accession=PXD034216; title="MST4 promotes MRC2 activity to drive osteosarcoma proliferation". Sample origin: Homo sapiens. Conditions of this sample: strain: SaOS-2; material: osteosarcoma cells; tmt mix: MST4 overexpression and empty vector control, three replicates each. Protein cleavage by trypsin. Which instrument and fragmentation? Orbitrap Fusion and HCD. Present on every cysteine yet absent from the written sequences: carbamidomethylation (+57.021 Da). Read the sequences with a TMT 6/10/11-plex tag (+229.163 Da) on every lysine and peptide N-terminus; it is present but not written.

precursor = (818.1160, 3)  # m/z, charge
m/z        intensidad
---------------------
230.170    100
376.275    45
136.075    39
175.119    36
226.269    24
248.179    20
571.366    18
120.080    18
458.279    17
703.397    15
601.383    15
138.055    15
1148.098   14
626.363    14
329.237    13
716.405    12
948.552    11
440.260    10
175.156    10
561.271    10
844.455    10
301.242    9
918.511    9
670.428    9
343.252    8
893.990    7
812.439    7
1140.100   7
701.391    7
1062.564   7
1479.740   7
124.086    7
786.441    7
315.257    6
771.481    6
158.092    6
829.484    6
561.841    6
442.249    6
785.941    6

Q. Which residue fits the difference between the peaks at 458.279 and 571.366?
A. Difference 113.087, in line with leucine or isoleucine (L/I) (residue mass 113.084).

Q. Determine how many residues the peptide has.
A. The peptide is 17 residues long.

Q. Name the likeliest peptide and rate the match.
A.
- VELVTGEEDEKVLYSQR (0.99)

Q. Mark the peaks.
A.
m/z 136.075: imm. Y
m/z 158.092: y1-17
m/z 175.119: y1
m/z 230.170: cleaved tag
m/z 301.242: a1
m/z 329.237: b1
m/z 440.260: b2-18
m/z 458.279: b2
m/z 561.841: y7(2+)
m/z 571.366: b3
m/z 626.363: y8(2+)
m/z 670.428: b4
m/z 771.481: b5
m/z 812.439: prec-17(3+)
m/z 844.455: b11(2+)
m/z 893.990: b12(2+)
m/z 1062.564: y16(2+)

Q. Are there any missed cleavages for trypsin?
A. Cleavage did not occur after K11; the total is 1.